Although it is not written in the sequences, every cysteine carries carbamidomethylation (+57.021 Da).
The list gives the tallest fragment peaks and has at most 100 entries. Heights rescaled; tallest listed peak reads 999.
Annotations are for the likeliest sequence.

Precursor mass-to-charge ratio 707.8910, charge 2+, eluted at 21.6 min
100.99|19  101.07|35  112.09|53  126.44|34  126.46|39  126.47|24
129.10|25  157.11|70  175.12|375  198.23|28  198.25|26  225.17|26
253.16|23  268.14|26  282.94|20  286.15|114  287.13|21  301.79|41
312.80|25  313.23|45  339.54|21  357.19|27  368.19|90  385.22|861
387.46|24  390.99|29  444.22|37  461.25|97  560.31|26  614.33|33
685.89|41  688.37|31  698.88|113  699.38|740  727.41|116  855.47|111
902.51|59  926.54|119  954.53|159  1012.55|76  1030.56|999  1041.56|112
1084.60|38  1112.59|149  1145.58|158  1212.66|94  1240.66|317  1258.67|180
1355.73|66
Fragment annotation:
y1+	175.12
y4+	461.25
y6+	688.37
y8+	902.51
y9+	1030.56
y10+	1145.58
y11+	1258.67
b3+	385.22
b5+	614.33
b6+	727.41
b7+	855.47
b8+	954.53
b9+	1041.56
b10+	1112.59
b11+	1240.66
y1-H2O+	157.11
y2-NH3+	286.15
y3-NH3+	357.19
y4-NH3+	444.22
y9-H2O+	1012.55
b2-NH3+	253.16
b3-NH3+	368.19
a8+	926.54
a11+	1212.66
precursor-H2O++	698.88
precursor-NH3++	699.38
int. SAQ	287.13
immonium Q	101.07
immonium R-NH3	112.09
Proposed sequence: RLDQTIQVSAQR
Certainty: confident, 99%
Explained intensity: 90%
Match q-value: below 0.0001
Taxon: Sordaria macrospora
Observed mass: 1413.767 Da

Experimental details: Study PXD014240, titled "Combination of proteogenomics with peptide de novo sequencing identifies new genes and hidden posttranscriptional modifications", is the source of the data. Taxonomy: Sordaria macrospora. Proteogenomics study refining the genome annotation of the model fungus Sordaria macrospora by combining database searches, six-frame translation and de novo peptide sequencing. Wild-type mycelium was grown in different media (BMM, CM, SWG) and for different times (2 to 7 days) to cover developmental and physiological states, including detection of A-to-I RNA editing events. Sample details: strain: R19027 (wild type); genotype: wild type; genome: PRJNA391581; material: mycelium; time: 7 days; medium: BMM liquid medium; method: trypsin digestion, pH 8. The proteins had been digested by trypsin.